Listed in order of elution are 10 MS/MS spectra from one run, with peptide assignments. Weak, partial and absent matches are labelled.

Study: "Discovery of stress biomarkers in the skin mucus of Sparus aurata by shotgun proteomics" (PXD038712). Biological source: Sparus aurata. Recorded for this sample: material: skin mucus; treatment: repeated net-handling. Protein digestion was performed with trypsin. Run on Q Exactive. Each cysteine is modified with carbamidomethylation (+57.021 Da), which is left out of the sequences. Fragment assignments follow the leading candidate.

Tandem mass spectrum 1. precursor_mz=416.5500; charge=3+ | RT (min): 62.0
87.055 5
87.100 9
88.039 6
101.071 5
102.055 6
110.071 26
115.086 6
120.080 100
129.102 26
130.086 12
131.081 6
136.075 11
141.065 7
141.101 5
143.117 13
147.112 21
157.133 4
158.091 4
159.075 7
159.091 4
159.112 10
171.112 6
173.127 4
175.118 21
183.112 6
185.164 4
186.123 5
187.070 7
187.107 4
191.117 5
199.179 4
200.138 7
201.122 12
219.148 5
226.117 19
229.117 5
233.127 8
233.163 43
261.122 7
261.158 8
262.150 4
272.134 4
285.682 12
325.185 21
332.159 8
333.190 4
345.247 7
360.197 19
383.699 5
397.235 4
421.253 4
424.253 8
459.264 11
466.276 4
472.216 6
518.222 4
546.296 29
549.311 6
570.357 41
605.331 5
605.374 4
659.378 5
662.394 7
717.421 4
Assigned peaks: 175.118 is y1 +R, 360.197 is y3 +AN, 459.264 is y4 +V, 546.296 is y5 +S, 659.378 is y6 +L, 187.070 is b2 +AD, 518.222 is b5 +APY, 158.091 is y1-NH3, 272.134 is y2-NH3, 159.075 is a2, 87.055 is N immonium, 88.039 is D immonium, 136.075 is Y immonium
Plausible peptides:
1) ADAPYALSVANR | high

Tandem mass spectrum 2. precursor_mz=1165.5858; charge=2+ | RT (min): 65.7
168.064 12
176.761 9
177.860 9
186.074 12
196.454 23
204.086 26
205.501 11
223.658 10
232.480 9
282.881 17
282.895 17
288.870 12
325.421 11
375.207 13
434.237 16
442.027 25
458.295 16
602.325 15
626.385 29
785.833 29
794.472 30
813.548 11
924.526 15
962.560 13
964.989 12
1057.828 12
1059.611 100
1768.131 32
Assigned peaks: 458.295 is y4, 626.385 is y6 +PA, 794.472 is y8 +PA, 962.560 is y10 +PA, 1059.611 is y11 +P, 434.237 is PPAPA internal
Plausible peptides:
1) DATQQQNIEQDPPAPAPAPITK | low

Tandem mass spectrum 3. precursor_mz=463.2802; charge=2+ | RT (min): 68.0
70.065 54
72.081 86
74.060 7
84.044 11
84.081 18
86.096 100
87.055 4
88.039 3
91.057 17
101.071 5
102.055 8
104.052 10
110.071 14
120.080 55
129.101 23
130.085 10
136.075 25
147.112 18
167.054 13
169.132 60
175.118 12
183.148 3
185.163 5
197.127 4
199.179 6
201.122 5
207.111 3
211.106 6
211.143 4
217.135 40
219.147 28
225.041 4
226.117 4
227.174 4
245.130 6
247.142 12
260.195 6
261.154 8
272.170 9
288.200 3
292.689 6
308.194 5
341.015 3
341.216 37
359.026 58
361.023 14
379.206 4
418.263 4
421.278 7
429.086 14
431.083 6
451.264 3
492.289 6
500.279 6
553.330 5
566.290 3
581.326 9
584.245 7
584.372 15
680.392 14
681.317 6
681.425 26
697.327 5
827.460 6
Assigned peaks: 147.112 is y1 +K, 261.154 is y2 +N, 584.372 is y5 +PLI, 292.689 is y5++, 681.425 is y6 +P, 341.216 is y6++, 245.130 is b2 +LM, 129.101 is y1-H2O, 130.085 is y1-NH3, 217.135 is a2, 308.194 is PPL internal, 421.278 is PPLI internal, 70.065 is P immonium, 84.081 is K-NH3 immonium, 86.096 is L/I immonium, 87.055 is N immonium, 104.052 is M immonium
Plausible peptides:
1) LMPPLINK | fairly high
Apparently also in the isolation window: VFVYGTLK (2+), giving 247.142 is b2, 260.195 is y2, 418.263 is y4, 566.290 is b5, 581.326 is y5, 680.392 is y6, 827.460 is y7

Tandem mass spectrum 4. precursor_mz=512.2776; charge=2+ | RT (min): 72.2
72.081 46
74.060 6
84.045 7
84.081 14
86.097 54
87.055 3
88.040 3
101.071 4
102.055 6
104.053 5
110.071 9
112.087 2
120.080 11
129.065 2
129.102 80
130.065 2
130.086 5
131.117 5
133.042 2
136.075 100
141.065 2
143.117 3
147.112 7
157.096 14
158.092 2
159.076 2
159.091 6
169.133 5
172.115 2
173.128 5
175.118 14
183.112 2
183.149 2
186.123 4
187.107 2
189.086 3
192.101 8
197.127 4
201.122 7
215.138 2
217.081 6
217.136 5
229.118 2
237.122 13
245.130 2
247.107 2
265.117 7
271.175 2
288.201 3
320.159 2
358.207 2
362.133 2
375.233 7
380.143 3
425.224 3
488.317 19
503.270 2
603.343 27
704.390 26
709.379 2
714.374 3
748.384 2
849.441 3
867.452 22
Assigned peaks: 175.118 is y1 +R, 288.201 is y2 +L, 375.233 is y3 +S, 488.317 is y4 +L, 603.343 is y5 +D, 704.390 is y6 +T, 867.452 is y7 +Y, 157.096 is b2 +GV, 320.159 is b3 +Y, 158.092 is y1-NH3, 271.175 is y2-NH3, 358.207 is y3-NH3, 425.224 is y7-H2O++, 129.102 is a2, 503.270 is parent-H2O++, 173.128 is LS-CO internal, 183.112 is LS-H2O internal, 189.086 is TD-CO internal, 201.122 is LS internal, 217.081 is TD internal, 229.118 is DL internal, 237.122 is YT-CO internal, 247.107 is YT-H2O internal, 265.117 is YT internal, 362.133 is YTD-H2O internal, 380.143 is YTD internal, 72.081 is V immonium, 74.060 is T immonium, 86.097 is L/I immonium, 88.040 is D immonium, 112.087 is R-NH3 immonium, 136.075 is Y immonium
Plausible peptides:
1) GVYTDLSLR | high

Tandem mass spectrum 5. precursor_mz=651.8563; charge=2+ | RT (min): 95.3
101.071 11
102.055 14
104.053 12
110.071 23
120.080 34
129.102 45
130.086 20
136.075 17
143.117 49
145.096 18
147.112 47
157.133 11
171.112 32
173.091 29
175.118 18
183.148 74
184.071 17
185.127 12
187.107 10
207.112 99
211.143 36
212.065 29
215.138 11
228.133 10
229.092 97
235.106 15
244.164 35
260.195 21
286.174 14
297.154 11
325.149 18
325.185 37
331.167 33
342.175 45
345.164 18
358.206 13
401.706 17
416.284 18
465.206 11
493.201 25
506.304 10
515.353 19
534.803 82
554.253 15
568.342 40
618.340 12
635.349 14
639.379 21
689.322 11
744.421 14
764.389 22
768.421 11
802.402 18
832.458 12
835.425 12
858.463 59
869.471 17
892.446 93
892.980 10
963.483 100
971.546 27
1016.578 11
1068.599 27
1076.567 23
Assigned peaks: 147.112 is y1 +K, 260.195 is y2 +L, 416.284 is y4 +GV, 515.353 is y5 +V, 744.421 is y7 +ND, 858.463 is y8 +N, 971.546 is y9 +L, 1068.599 is y10 +P, 534.803 is y10++, 235.106 is b2 +SF, 129.102 is y1-H2O, 130.086 is y1-NH3, 207.112 is a2, 325.185 is PLN internal, 342.175 is LNN internal, 554.253 is PLNND internal, 120.080 is F immonium
Plausible peptides:
1) SFPLNNDVGVLK | high

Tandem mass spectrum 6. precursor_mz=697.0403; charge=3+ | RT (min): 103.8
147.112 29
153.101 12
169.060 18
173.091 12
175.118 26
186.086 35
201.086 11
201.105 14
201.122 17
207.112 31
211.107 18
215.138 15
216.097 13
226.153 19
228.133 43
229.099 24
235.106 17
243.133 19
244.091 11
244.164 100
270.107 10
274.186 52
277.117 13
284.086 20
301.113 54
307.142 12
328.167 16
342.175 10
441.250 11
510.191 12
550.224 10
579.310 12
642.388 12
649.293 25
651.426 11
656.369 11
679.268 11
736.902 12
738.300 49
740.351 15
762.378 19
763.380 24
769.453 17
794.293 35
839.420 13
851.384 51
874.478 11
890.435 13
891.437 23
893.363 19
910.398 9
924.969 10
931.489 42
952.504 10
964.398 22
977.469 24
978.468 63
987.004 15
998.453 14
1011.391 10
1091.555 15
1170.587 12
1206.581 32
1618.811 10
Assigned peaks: 147.112 is y1 +K, 244.164 is y2 +P, 579.310 is y5 +ATY, 736.902 is y13++, 931.489 is y16++ +NFQ, 228.133 is b2 +VQ, 342.175 is b3 +N, 226.153 is y2-H2O, 987.004 is y17-NH3++, 211.107 is b2-NH3
Plausible peptides:
1) VQNFQARPDDILIATYPK | fairly high
Apparently also in the isolation window: HENEIDLFEAVDENECK (3+), giving 307.142 is y2, 510.191 is b4, 550.224 is y4, 679.268 is y5, 738.300 is b6, 794.293 is y6, 851.384 is b7, 893.363 is y7, 964.398 is y8, 998.453 is b8

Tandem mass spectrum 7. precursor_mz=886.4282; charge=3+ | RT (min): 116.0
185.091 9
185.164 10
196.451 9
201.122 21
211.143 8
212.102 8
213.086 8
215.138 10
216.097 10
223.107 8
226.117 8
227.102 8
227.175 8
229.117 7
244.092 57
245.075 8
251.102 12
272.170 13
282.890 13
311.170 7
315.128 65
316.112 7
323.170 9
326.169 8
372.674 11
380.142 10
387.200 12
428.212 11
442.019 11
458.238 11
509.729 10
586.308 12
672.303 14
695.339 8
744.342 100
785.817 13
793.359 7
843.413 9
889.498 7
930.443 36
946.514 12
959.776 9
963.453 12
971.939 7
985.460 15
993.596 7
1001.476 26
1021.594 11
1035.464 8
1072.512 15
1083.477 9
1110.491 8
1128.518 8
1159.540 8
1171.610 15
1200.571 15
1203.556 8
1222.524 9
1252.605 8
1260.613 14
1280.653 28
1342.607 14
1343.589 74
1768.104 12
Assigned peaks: 272.170 is y2 +PR, 744.342 is y7, 372.674 is y7++, 843.413 is y8 +V, 930.443 is y9 +S, 1001.476 is y10 +A, 1072.512 is y11 +A, 1200.571 is y13 +GA, 201.122 is b2 +SL, 387.200 is b3 +W, 458.238 is b4 +A
Plausible peptides:
1) SLWAQGPSVSSEDLGAAASVPACSGPR | fairly high

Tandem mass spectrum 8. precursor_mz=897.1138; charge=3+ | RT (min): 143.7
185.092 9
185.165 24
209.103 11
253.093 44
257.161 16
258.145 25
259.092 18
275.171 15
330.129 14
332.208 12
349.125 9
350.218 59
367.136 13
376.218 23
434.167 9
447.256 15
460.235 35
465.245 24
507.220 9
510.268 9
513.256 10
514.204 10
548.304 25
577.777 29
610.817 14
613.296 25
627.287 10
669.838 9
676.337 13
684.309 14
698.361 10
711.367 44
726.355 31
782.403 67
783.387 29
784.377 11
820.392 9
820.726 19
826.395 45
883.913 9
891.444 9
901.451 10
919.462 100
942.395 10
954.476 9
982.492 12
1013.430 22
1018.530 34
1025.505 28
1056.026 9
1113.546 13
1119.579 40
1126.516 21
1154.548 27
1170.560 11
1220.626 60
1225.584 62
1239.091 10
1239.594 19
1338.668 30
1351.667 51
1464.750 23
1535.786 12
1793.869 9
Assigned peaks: 275.171 is y2 +QK, 376.218 is y3 +T, 447.256 is y4 +A, 548.304 is y5 +T, 711.367 is y6 +Y, 782.403 is y7 +A, 919.462 is y8 +H, 460.235 is y8++, 1018.530 is y9 +V, 1119.579 is y10 +T, 1220.626 is y11 +T, 610.817 is y11++, 1351.667 is y12 +M, 676.337 is y12++, 1464.750 is y13 +L, 1535.786 is y14 +A, 1793.869 is y16 +EE, 982.492 is y18++ +GI, 1056.026 is y19++ +F, 1170.560 is y21++ +DN, 1239.091 is y22++ +H, 826.395 is y22+++, 350.218 is b3 +VIH, 465.245 is b4 +D, 726.355 is b6 +NF, 1025.505 is b9 +GIE, 513.256 is b9++, 1154.548 is b10 +E, 577.777 is b10++, 1225.584 is b11 +A, 613.296 is b11++, 1338.668 is b12 +L, 669.838 is b12++, 954.476 is b17++, 257.161 is y2-H2O, 258.145 is y2-NH3, 901.451 is y8-H2O, 332.208 is b3-H2O, 185.165 is a2, 698.361 is a6, 891.444 is parent-NH3+++, 209.103 is HA internal, 253.093 is HD internal, 259.092 is EE internal, 330.129 is EEA internal, 367.136 is HDN internal, 434.167 is DNFG internal, 514.204 is HDNF internal, 1239.594 is y22++ isotope
Plausible peptides:
1) VIHDNFGIEEALMTTVHAYTATQK | high

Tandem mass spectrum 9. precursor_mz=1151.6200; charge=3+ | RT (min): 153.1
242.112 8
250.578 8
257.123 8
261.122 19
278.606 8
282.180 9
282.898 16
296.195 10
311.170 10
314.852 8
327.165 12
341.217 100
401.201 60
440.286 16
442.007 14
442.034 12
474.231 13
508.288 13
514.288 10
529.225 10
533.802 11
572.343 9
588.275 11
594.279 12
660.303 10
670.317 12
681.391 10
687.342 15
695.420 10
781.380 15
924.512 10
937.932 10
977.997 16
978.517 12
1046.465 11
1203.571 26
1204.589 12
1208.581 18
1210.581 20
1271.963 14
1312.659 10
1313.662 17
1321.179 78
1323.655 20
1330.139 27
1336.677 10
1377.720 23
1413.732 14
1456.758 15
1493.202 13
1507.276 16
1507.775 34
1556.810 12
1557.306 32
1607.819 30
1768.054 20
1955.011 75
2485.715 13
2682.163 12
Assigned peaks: 508.288 is y4, 781.380 is y7 +SAD, 1210.581 is y11, 1607.819 is y15, 1955.011 is y18 +PHL, 1321.179 is y24++, 1377.720 is y25++ +L, 1456.758 is y27++ +SA, 1507.276 is y28++ +T, 1556.810 is y29++ +V, 341.217 is b3 +NLL, 440.286 is b4 +V, 1312.659 is y24-NH3++, 681.391 is b7-H2O, 261.122 is PY internal, 282.180 is ALP internal, 311.170 is NVP internal, 474.231 is PYVN internal, 588.275 is PYVNN internal, 687.342 is PYVNNV internal, 1507.775 is y28++ isotope, 1557.306 is y29++ isotope
Plausible peptides:
1) NLLVTSALPYVNNVPHLGNIIGCVLSADVFSR | fairly high

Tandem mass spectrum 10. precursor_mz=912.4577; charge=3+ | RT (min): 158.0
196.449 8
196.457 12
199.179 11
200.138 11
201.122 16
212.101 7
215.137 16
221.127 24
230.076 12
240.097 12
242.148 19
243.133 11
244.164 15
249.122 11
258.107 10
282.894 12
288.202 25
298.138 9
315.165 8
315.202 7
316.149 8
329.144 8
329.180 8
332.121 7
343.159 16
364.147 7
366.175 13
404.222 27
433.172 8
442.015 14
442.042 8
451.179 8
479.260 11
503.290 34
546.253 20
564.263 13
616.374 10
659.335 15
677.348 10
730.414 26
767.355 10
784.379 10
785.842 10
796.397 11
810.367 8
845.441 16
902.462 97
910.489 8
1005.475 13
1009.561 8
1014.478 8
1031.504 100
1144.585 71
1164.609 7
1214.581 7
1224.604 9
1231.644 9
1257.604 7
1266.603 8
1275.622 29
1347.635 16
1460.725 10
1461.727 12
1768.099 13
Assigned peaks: 404.222 is y4, 503.290 is y5 +V, 616.374 is y6 +I, 730.414 is y7 +N, 845.441 is y8 +D, 902.462 is y9 +G, 1031.504 is y10 +E, 1144.585 is y11 +L, 1275.622 is y12 +M, 249.122 is b2 +TF, 364.147 is b3 +D, 451.179 is b4 +S, 564.263 is b5 +L, 677.348 is b6 +I, 1005.475 is b9 +QEA, 1347.635 is b12 +LDN, 1460.725 is b13 +L, 1014.478 is y10-NH3, 1257.604 is y12-H2O, 433.172 is b4-H2O, 546.253 is b5-H2O, 659.335 is b6-H2O, 221.127 is a2, 201.122 is SL internal, 215.137 is LE-CO internal, 230.076 is DN internal, 240.097 is QE-H2O internal, 242.148 is IQ internal, 243.133 is LE internal, 258.107 is QE internal, 298.138 is DSL-H2O internal, 316.149 is DSL internal, 329.144 is QEA internal, 329.180 is VSAA internal, 343.159 is LDN internal, 1461.727 is b13 isotope
Plausible peptides:
1) TFDSLIQEALDNLMLEGDNIVSAAR | high